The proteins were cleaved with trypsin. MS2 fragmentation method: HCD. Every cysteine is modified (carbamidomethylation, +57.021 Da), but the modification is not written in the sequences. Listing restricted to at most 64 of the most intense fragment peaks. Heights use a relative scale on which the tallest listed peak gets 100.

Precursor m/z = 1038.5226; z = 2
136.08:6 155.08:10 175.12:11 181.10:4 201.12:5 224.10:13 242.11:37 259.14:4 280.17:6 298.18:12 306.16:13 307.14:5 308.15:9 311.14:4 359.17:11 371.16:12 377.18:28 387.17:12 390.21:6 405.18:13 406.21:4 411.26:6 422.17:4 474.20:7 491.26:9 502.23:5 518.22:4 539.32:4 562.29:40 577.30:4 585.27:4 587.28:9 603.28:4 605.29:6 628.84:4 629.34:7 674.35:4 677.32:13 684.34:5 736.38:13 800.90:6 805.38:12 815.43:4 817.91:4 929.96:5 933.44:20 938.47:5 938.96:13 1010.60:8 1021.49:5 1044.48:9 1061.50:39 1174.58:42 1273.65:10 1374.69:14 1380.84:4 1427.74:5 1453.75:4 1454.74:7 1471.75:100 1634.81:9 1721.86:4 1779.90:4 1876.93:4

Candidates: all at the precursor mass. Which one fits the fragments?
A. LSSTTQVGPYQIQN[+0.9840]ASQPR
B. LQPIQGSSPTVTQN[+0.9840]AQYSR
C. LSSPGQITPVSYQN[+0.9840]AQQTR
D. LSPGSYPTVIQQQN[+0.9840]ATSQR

Option D.

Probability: 99%
Peak annotations:
175.12  y1
390.21  y3
491.26  y4
562.29  y5
677.32  y6
805.38  y7
933.44  y8
1061.50  y9
1174.58  y10
1273.65  y11
1374.69  y12
1471.75  y13
736.38  y13^2
1634.81  y14
817.91  y14^2
1721.86  y15
938.47  y17^2
201.12  b2
298.18  b3
605.29  b6
1044.48  y9-NH3
1453.75  y13-H2O
280.17  b3-H2O
587.28  b6-H2O
684.34  b7-H2O
577.30  a6
155.08  internal PG
224.10  internal SPG-H2O
242.11  internal SPG
405.18  internal PGSY
411.26  internal PTVI
502.23  internal PGSYP
539.32  internal PTVIQ
603.28  internal PGSYPT
136.08  imm. Y